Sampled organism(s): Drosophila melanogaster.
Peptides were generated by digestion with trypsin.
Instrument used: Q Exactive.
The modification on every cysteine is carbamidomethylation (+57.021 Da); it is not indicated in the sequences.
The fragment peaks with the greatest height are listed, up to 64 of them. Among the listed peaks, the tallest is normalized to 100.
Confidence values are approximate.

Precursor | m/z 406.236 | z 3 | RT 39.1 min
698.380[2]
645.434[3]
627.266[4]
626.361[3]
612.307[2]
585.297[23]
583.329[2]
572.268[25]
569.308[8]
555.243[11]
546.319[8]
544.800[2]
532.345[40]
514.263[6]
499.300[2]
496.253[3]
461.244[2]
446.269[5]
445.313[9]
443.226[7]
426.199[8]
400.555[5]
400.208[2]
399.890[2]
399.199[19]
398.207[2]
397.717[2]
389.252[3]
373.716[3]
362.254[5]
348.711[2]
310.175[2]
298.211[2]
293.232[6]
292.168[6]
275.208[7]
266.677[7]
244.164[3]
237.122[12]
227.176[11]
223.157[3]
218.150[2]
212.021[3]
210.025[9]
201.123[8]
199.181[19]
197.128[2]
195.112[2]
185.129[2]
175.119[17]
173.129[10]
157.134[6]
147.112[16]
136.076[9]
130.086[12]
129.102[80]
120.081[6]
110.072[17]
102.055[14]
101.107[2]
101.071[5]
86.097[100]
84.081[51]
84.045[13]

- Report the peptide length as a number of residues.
  The peptide has 11 residues.

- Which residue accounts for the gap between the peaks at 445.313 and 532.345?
  Measured gap 87.032 versus residue mass 87.032: a match to serine (S).

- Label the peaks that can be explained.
  147.112 = y1 +K; 275.208 = y2 +K; 445.313 = y4 +GL; 223.157 = y4++; 532.345 = y5 +S; 266.677 = y5++; 645.434 = y6 +I; 544.800 = y10++; 443.226 = b4; 572.268 = b5 +E; 129.102 = y1-H2O; 130.086 = y1-NH3; 426.199 = b4-NH3; 555.243 = b5-NH3; 101.107 = a1; 400.555 = precursor-NH3+++; 84.045 = imm(E-H2O); 84.081 = imm(K-NH3); 86.097 = imm(L/I); 101.071 = imm(Q); 102.055 = imm(E)

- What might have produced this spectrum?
  1. KADQEISGLKK, probability 99%